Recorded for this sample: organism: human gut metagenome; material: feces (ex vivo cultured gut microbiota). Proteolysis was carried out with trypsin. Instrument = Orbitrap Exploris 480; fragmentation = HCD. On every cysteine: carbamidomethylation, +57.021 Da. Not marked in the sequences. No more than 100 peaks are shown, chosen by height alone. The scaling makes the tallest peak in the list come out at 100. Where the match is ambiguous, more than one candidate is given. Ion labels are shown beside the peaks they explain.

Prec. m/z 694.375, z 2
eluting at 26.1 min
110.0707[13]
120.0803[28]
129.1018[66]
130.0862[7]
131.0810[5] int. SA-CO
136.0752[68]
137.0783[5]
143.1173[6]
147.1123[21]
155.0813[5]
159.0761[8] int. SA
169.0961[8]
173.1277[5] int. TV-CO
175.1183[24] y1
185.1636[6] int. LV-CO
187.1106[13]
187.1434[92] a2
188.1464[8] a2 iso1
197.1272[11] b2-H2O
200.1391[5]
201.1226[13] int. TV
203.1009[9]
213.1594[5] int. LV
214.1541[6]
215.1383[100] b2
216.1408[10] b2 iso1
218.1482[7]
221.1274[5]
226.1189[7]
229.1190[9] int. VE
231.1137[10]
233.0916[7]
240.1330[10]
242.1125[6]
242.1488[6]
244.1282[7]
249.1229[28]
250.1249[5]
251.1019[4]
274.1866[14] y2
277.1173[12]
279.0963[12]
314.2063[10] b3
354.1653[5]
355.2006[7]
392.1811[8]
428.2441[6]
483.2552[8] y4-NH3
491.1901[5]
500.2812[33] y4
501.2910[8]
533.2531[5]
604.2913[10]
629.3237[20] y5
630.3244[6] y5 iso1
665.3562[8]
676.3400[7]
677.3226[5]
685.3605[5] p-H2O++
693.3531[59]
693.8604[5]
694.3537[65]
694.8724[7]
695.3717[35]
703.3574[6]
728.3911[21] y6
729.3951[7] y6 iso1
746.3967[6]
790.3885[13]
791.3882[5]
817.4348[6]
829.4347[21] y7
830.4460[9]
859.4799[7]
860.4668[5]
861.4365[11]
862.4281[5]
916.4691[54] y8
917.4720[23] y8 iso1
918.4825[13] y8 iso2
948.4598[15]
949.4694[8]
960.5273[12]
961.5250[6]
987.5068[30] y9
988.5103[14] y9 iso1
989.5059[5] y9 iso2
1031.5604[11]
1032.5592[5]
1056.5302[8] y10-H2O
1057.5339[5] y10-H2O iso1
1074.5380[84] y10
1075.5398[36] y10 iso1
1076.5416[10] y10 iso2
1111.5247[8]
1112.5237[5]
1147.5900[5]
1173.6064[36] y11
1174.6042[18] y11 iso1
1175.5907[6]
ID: TLVSASTVEPEVR
Confidence: 0.99
Lower-ranked matches: none found
PTMs: none | Molecular formula: C59H102N16O22 | Calculated monoisotopic mass: 1386.7355 Da | Intensity explained: 50% | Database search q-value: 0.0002 | Order not shown by the fragments: T1-L2, P10-E11
Probably co-isolated: EFYSASVAEDAAK, 2+, precursor 694.32. Ions: y1 147.1123, y2 218.1482, b2 277.1173, y5 533.2531, y6 604.2913, y7 703.3574, y8 790.3885, y10 948.4598, y11 1111.5247